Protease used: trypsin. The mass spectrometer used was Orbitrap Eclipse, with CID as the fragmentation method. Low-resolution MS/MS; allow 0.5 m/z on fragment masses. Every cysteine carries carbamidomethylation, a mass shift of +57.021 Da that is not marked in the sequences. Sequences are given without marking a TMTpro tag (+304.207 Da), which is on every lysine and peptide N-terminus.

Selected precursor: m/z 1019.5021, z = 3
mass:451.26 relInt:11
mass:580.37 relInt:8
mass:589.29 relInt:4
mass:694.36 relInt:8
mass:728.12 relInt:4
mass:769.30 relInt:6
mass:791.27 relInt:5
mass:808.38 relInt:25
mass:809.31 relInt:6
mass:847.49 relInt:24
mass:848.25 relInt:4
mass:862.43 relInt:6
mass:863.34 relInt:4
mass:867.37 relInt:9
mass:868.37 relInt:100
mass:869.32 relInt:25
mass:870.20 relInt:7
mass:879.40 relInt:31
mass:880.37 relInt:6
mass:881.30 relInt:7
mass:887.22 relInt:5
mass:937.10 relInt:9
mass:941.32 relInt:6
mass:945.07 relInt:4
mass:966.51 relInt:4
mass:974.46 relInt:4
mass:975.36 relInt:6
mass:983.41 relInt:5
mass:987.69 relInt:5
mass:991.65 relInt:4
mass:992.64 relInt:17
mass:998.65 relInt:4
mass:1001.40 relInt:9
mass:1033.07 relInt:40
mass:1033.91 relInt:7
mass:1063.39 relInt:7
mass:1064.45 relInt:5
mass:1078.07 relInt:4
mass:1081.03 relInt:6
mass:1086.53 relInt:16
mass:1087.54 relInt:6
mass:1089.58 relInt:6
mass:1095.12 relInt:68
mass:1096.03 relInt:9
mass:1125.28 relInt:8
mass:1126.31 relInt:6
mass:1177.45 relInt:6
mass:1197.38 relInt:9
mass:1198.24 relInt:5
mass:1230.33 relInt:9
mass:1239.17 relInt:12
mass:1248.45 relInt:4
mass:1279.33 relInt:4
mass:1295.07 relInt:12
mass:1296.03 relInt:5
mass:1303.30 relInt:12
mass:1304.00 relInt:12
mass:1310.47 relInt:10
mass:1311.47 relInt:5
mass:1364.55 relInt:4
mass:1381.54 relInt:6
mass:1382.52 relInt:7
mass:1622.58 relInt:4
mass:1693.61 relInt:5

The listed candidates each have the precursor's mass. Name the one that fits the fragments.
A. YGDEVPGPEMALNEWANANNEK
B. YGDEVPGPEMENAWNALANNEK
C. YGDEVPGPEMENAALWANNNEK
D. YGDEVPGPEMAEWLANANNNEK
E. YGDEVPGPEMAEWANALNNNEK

B; YGDEVPGPEMENAWNALANNEK.

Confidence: very high
Labelled peaks: [(451.26, "y1"), (580.37, "y2"), (589.29, "y8++"), (694.36, "y3"), (769.30, "b4"), (808.38, "y4"), (809.31, "y4 13C"), (847.49, "b13++"), (862.43, "y5-NH3"), (868.37, "b5"), (869.32, "b5 13C"), (879.40, "y5"), (880.37, "y5 13C"), (974.46, "y6-H2O"), (992.64, "y6"), (1033.07, "b16++"), (1086.53, "y17-NH3++ or y17-H2O++"), (1089.58, "b17++"), (1095.12, "y17++"), (1125.28, "b18++"), (1177.45, "y8"), (1239.17, "b20++"), (1248.45, "b9"), (1295.07, "y21++"), (1304.00, "b21++"), (1622.58, "b12"), (1693.61, "b13")]